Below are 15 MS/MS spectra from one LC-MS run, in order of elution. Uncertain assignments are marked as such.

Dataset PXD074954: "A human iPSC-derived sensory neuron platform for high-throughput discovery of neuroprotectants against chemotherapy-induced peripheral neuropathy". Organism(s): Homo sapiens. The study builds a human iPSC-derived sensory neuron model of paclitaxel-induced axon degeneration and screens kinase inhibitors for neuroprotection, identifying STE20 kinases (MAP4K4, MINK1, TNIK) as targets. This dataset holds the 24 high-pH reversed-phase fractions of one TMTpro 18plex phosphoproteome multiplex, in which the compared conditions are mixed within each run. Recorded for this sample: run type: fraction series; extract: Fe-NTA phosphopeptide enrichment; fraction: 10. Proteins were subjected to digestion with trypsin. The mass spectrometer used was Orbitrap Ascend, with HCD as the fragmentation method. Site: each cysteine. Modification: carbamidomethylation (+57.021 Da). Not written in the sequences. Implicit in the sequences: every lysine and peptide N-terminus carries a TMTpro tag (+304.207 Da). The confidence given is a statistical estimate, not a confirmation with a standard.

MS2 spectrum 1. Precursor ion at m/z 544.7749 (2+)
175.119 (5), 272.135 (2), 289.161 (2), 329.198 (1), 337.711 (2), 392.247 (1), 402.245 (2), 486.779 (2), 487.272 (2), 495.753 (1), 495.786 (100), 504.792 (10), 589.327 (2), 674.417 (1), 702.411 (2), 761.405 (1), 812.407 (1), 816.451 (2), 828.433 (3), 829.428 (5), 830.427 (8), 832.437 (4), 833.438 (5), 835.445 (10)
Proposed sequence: no reliable match

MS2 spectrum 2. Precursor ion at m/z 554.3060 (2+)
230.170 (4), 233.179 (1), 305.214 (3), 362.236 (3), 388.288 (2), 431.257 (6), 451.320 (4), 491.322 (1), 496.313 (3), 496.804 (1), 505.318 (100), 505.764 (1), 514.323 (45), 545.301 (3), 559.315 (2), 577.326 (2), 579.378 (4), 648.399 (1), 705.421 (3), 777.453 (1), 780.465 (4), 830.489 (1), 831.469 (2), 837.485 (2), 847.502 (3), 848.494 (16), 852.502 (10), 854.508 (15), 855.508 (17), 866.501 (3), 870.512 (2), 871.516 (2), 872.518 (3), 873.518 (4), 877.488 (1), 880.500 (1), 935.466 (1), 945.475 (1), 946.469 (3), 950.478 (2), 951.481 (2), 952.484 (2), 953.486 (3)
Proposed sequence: no confident match

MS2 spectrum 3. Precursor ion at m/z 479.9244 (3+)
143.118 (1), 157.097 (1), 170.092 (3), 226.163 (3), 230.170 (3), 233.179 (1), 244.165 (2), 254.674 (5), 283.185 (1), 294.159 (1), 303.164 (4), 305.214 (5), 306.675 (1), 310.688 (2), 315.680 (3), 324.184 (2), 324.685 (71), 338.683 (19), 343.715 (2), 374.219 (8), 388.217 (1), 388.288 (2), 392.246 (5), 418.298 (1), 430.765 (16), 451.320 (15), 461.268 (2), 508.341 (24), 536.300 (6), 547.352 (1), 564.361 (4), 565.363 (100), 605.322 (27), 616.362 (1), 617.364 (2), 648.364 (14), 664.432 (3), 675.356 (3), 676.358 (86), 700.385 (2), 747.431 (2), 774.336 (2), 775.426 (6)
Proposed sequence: SSGS[+79.9663]AVGGK
How sure: 98%
Next best: none close
PTMs: phosphorylation on S4
Matched intensity: 63%
Ion assignments: 565.363 is y3+, 676.358 is b5-H3PO4+, 605.322 is b4-H3PO4+, 508.341 is y2+, 451.320 is y1+, 536.300 is b3+, 775.426 is b6-H3PO4+, 254.674 is y2++, 305.214 is cleaved tag, 392.246 is b1+, 664.432 is y4+, 226.163 is y1++, 774.336 is b5+, 461.268 is b2-H2O+, 283.185 is y3++, 157.097 is int. VG, 547.352 is y3-H2O+

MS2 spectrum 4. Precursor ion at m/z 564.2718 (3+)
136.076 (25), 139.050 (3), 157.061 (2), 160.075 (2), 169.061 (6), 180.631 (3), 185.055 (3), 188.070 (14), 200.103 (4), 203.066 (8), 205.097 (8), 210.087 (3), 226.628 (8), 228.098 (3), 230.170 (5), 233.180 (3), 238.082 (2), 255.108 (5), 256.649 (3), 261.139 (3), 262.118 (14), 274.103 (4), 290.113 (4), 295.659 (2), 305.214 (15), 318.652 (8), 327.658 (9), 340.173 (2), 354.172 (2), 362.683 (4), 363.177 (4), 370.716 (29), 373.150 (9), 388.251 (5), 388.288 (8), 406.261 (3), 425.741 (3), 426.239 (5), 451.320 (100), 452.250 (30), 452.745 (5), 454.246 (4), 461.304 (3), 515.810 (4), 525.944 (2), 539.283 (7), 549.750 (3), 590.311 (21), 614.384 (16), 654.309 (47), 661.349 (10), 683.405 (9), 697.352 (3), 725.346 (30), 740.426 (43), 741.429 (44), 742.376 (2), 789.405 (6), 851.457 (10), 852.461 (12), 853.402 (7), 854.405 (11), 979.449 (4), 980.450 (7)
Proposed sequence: M[+15.9949]SDAQGS[+79.9663]YK
How sure: 99%
Next best: none close
PTMs: oxidation on M1 and phosphorylation on S7
Matched intensity: 61%
Ion assignments: 451.320 is y1+, 654.309 is b3+, 740.426 is y4-H3PO4+, 452.250 is b1+, 725.346 is b4+, 370.716 is y4-H3PO4++, 136.076 is imm(Y), 590.311 is b3-CH4SO+, 614.384 is y2+, 305.214 is cleaved tag, 661.349 is b4-CH4SO+, 683.405 is y3-H3PO4+, 203.066 is int. SD, 853.402 is b5+, 539.283 is b2+, 789.405 is b5-CH4SO+, 979.449 is b7-H3PO4+, 200.103 is int. AQ, 274.103 is int. SDA, 185.055 is int. SD-H2O, 697.352 is a4+

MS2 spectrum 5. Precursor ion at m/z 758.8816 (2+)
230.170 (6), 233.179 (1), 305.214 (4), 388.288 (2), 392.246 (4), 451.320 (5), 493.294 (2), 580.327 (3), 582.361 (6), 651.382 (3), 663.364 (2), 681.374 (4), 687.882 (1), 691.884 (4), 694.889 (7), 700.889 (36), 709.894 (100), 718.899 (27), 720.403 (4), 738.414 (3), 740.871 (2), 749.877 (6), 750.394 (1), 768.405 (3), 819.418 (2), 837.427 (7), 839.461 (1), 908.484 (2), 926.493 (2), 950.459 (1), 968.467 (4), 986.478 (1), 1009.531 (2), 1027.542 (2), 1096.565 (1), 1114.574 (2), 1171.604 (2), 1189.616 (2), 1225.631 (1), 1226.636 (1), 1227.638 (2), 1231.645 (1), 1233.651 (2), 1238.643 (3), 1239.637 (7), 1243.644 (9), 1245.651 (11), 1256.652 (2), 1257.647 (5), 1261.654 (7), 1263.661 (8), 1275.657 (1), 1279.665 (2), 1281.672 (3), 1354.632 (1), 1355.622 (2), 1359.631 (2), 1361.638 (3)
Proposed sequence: STSTSS[+79.9663]MK
How sure: 98%
Next best: none close
PTMs: phosphorylation on S6
Matched intensity: 47%
Ion assignments: 709.894 is prec-H3PO4++, 837.427 is b6-H3PO4+, 582.361 is y2+, 749.877 is prec-H2O++, 451.320 is y1+, 681.374 is b4+, 392.246 is b1+, 968.467 is b7-H3PO4+, 305.214 is cleaved tag, 651.382 is y3-H3PO4+, 738.414 is y4-H3PO4+, 768.405 is b5+, 580.327 is b3+, 493.294 is b2+, 1027.542 is y7-H3PO4+, 663.364 is b4-H2O+, 926.493 is y6-H3PO4+, 839.461 is y5-H3PO4+, 750.394 is b5-H2O+

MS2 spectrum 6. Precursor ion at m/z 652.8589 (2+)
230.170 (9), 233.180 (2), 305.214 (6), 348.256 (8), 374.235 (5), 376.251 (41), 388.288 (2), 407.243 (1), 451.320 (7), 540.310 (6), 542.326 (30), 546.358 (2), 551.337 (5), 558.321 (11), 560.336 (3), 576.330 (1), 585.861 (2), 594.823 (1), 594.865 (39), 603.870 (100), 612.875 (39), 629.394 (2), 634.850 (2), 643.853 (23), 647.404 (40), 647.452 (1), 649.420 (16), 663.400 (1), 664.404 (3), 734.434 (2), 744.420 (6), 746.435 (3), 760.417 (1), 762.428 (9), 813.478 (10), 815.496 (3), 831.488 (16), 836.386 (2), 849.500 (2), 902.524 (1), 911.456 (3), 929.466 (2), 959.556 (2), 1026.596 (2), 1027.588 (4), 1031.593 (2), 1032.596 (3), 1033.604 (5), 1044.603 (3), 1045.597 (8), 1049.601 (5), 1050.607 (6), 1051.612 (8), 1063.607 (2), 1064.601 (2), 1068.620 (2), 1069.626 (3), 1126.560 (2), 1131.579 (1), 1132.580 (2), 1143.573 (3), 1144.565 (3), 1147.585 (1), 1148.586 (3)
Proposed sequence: no peptide assigned

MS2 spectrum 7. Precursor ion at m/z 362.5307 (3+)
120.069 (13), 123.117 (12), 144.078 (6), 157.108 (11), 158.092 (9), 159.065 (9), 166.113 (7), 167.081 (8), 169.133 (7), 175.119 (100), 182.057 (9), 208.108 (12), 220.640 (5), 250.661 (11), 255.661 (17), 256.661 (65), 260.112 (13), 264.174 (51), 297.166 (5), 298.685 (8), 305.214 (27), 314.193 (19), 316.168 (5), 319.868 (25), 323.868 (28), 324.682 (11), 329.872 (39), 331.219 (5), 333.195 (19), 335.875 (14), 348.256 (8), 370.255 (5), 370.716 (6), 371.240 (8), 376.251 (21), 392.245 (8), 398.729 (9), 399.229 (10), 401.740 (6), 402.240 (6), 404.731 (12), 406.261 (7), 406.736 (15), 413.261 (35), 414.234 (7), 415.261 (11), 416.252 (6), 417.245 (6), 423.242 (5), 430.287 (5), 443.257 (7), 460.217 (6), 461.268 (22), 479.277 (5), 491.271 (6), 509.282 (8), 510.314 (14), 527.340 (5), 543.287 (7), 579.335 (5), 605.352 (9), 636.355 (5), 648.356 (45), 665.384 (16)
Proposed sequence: no confident match

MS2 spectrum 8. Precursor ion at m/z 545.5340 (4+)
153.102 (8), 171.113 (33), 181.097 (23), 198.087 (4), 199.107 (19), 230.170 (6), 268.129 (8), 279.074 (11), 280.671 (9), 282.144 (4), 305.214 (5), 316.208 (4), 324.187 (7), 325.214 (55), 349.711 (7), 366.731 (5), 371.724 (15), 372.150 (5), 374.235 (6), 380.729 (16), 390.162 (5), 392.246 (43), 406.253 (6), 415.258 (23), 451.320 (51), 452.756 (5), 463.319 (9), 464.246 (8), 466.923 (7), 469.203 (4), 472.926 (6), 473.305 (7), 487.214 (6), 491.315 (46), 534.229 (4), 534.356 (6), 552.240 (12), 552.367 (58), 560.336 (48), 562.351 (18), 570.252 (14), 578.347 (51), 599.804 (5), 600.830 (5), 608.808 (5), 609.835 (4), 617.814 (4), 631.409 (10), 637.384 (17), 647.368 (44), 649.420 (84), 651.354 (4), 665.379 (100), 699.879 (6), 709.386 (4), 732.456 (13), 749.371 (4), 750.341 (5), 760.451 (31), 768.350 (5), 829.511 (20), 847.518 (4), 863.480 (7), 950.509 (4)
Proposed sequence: SVSSPTSSNTPT[+79.9663]PTK
How sure: 95%
Next best: none close
PTMs: phosphorylation on T12
Matched intensity: 76%
Ion assignments: 665.379 is b4+, 649.420 is y3+, 552.367 is y2+, 325.214 is y3++, 578.347 is b3+, 451.320 is y1+, 560.336 is b3-H2O+, 491.315 is b2+, 647.368 is b4-H2O+, 392.246 is b1+, 171.113 is int. PT-CO, 181.097 is int. PT-H2O, 415.258 is y5-H3PO4++, 829.511 is y5-H3PO4+, 199.107 is int. PT, 637.384 is a4+, 732.456 is y4-H3PO4+, 279.074 is int. PT[+79.9663], 631.409 is y3-H2O+, 463.319 is a2+, 464.246 is y5++, 863.480 is b6+, 473.305 is b2-H2O+, 534.356 is y2-H2O+, 487.214 is int. PTSSN, 305.214 is cleaved tag, 390.162 is int. TSSN, 366.731 is y4-H3PO4++, 316.208 is y3-H2O++, 609.835 is y9-H3PO4++, 950.509 is b7+

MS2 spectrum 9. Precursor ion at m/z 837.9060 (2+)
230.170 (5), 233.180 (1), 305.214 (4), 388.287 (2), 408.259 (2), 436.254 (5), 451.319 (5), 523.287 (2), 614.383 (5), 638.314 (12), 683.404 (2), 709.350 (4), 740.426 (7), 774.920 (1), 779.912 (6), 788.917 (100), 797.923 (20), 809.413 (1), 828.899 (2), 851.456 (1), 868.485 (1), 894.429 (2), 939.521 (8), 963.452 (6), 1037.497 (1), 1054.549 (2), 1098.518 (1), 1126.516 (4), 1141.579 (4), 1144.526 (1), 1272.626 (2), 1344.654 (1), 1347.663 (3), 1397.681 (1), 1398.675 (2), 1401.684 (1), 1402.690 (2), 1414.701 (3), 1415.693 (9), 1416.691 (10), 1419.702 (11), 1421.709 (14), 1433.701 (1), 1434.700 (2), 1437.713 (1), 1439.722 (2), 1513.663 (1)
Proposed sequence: MSDAQGS[+79.9663]YK
How sure: 99%
Next best: none close
PTMs: phosphorylation on S7
Matched intensity: 63%
Ion assignments: 788.917 is prec-H3PO4++, 638.314 is b3+, 939.521 is y6-H3PO4+, 740.426 is y4-H3PO4+, 963.452 is b7-H3PO4+, 614.383 is y2+, 436.254 is b1+, 451.319 is y1+, 1141.579 is y8-H3PO4+, 709.350 is b4+, 305.214 is cleaved tag, 1126.516 is b8-H3PO4+, 683.404 is y3-H3PO4+, 894.429 is b6+, 828.899 is prec-H2O++, 408.259 is a1+, 523.287 is b2+, 1054.549 is y7-H3PO4+, 868.485 is y5-H3PO4+, 1037.497 is y6+

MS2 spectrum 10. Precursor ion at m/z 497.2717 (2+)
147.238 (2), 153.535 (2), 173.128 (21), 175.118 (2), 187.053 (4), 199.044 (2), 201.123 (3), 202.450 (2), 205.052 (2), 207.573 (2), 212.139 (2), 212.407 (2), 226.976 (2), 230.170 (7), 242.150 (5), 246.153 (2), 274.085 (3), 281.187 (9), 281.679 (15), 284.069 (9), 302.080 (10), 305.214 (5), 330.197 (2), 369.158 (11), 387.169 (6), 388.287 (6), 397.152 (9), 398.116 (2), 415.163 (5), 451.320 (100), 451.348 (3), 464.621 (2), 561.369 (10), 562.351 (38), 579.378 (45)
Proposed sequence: no confident match

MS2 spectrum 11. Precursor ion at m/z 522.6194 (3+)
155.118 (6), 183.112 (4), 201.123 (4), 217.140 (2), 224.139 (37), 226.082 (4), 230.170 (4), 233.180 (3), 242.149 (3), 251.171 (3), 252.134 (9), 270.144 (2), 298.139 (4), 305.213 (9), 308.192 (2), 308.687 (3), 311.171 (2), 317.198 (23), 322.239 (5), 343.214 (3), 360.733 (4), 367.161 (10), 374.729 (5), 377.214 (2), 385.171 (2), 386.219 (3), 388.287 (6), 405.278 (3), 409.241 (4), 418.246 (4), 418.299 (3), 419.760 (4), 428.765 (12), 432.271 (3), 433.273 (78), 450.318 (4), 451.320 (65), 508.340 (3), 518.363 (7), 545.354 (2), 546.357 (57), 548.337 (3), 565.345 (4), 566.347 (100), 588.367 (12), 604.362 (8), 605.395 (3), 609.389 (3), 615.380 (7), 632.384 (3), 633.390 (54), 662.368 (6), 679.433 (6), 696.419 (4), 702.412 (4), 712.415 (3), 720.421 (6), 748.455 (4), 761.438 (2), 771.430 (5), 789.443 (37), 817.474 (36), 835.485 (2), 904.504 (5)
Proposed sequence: QISSS[+79.9663]LDK
How sure: 98%
Next best: none close
PTMs: phosphorylation on S5
Matched intensity: 63%
Ion assignments: 566.347 is y2+, 433.273 is b1+, 451.320 is y1+, 546.357 is b2+, 633.390 is b3+, 789.443 is b5-H3PO4+, 305.213 is cleaved tag, 518.363 is a2+, 615.380 is b3-H2O+, 679.433 is y3+, 720.421 is b4+, 374.729 is y4-H3PO4++, 418.246 is y5-H3PO4++, 183.112 is int. IS-H2O, 748.455 is y4-H3PO4+, 201.123 is int. IS, 702.412 is b4-H2O+, 405.278 is a1+, 548.337 is y2-H2O+, 605.395 is a3+, 835.485 is y5-H3PO4+

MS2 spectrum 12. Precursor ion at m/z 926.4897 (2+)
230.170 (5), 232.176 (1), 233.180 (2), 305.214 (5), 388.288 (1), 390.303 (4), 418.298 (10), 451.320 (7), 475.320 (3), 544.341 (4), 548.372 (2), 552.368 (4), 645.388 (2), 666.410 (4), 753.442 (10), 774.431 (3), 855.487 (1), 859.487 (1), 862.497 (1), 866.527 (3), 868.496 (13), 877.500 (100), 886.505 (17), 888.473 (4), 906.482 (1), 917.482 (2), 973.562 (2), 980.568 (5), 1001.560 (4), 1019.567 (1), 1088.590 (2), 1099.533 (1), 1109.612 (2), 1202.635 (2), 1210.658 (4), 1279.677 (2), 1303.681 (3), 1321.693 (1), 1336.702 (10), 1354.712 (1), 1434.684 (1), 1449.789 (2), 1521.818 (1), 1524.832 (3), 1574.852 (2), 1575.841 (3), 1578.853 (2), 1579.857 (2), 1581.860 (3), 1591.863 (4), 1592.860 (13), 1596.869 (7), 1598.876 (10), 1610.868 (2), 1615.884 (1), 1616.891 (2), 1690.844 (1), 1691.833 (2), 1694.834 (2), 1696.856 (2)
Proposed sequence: IGS[+79.9663]TENISNTK
How sure: 99%
Next best: none close
PTMs: phosphorylation on S3
Matched intensity: 64%
Ion assignments: 877.500 is prec-H3PO4++, 418.298 is b1+, 753.442 is y4+, 1336.702 is y10-H3PO4+, 451.320 is y1+, 305.214 is cleaved tag, 980.568 is y6+, 544.341 is b3-H3PO4+, 1001.560 is b7-H3PO4+, 552.368 is y2+, 1210.658 is y8+, 390.303 is a1+, 888.473 is b6-H3PO4+, 666.410 is y3+, 475.320 is b2+, 866.527 is y5+, 774.431 is b5-H3PO4+, 1303.681 is b10-H3PO4+, 1202.635 is b9-H3PO4+, 917.482 is prec-H2O++, 1088.590 is b8-H3PO4+, 1109.612 is y7+, 1279.677 is y9-H3PO4+, 645.388 is b4-H3PO4+, 1099.533 is b7+, 1434.684 is y10+

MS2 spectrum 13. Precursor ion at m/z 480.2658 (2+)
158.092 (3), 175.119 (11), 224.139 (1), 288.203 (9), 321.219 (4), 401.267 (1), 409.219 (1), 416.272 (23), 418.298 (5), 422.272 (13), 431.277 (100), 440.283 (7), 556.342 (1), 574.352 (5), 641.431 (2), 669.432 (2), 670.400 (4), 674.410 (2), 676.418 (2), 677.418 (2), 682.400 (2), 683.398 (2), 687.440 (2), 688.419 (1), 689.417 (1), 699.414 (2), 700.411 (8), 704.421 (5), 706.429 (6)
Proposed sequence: not identified

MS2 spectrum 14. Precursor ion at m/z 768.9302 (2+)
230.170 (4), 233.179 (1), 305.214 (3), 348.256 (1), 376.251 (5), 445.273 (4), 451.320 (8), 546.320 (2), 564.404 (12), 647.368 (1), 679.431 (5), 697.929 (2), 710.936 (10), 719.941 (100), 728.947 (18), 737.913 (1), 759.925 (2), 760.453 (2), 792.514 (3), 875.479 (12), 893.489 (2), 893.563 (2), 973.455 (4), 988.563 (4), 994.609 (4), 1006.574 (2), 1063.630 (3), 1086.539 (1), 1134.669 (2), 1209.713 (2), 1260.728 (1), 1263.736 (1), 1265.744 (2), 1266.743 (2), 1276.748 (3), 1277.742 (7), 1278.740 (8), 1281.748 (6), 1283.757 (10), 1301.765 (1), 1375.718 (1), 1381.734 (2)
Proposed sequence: AS[+79.9663]TTLDIK
How sure: 98%
Next best: none close
PTMs: phosphorylation on S2
Matched intensity: 67%
Ion assignments: 719.941 is prec-H3PO4++, 564.404 is y2+, 875.479 is b6-H3PO4+, 451.320 is y1+, 376.251 is b1+, 679.431 is y3+, 445.273 is b2-H3PO4+, 988.563 is b7-H3PO4+, 994.609 is y6+, 973.455 is b6+, 1063.630 is y7-H3PO4+, 792.514 is y4+, 305.214 is cleaved tag, 759.925 is prec-H2O++, 893.563 is y5+, 760.453 is b5-H3PO4+, 546.320 is b3-H3PO4+, 647.368 is b4-H3PO4+, 348.256 is a1+, 1086.539 is b7+

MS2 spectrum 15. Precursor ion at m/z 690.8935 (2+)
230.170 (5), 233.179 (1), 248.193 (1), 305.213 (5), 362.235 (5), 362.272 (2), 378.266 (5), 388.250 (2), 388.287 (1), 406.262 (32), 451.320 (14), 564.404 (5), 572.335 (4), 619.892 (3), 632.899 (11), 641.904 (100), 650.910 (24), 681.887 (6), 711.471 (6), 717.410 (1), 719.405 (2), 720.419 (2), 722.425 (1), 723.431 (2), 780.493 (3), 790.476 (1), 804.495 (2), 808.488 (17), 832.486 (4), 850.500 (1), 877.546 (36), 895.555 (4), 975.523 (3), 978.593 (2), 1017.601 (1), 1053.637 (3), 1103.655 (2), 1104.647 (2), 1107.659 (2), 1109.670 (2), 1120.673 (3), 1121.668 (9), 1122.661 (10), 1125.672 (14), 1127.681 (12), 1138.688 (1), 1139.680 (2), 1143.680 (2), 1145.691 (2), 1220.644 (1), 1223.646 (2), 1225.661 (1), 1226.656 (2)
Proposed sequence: no reliable match